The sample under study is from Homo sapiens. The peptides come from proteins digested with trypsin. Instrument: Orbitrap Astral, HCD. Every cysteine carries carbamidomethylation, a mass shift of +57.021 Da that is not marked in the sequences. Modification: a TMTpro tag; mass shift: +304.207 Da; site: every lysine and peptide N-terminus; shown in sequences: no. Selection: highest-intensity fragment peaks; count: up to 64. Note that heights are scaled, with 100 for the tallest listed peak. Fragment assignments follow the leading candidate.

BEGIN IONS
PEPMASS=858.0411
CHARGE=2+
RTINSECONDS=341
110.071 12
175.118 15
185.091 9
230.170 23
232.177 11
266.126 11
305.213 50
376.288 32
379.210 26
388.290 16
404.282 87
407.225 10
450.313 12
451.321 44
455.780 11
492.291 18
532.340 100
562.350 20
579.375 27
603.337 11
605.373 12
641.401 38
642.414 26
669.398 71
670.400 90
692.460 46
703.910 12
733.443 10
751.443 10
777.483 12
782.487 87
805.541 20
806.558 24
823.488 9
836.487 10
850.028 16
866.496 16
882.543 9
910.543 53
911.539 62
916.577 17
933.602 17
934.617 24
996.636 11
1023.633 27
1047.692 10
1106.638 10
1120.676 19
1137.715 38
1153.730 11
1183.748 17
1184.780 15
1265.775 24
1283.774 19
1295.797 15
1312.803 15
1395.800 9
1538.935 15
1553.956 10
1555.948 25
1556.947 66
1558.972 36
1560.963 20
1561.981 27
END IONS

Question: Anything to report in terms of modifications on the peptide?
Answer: Negative.

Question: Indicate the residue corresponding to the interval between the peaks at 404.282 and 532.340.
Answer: The difference is 128.058, which corresponds to glutamine (Q), residue mass 128.059.

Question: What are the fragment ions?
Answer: y1 +K = 451.321, y2 +Q = 579.375, y3 +L = 692.460, y4 +L = 805.541, y5 +Q = 933.602, y7 +HI = 1183.748, b1 +V = 404.282, b2 +Q = 532.340, b3 +H = 669.398, b4 +I = 782.487, b5 +Q = 910.543, b5²⁺ = 455.780, b6 +L = 1023.633, y2-NH3 = 562.350, y5-NH3 = 916.577, a1 = 376.288, a3 = 641.401, a5 = 882.543, int. QH = 266.126, int. QHI = 379.210, int. HIQL = 492.291, Imm-H = 110.071, tag ion = 305.213

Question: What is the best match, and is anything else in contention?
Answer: VQHIQLLQK (confidence 99%)